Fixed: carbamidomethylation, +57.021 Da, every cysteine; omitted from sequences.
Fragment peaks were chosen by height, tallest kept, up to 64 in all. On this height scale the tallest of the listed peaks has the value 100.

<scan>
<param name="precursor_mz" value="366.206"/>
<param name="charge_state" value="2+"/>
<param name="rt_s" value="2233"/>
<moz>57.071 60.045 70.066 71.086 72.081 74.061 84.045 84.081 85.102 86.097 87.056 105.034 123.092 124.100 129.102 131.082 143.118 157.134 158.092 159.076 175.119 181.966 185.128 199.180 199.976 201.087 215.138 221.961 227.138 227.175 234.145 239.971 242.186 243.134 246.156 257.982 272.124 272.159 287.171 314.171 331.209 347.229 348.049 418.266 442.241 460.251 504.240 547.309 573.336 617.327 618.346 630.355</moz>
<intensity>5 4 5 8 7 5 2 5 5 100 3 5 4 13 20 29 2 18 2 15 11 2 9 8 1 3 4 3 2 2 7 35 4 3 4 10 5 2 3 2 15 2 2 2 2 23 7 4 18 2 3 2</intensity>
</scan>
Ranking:
* SALEGVR (60%)
Precursor neutral mass: 730.397 Da
Peak identities:
* 175.119 = y1
* 331.209 = y3
* 460.251 = y4
* 573.336 = y5
* 287.171 = y5++
* 159.076 = b2
* 272.159 = b3
* 158.092 = y1-NH3
* 442.241 = y4-H2O
* 60.045 = a1
* 131.082 = a2
* 157.134 = internal-AL-CO
* 185.128 = internal-AL
* 215.138 = internal-LE-CO
* 243.134 = internal-LE
* 314.171 = internal-ALE
* 72.081 = immonium V
* 84.045 = immonium E-H2O
* 86.097 = immonium L/I

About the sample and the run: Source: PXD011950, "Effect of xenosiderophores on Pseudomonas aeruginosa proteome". Organism: Pseudomonas aeruginosa PAO1. The sample: strain: PAO1; material: cell lysate; medium: iron-starvation medium. The sample was digested using trypsin. Instrument for these spectra: Q Exactive.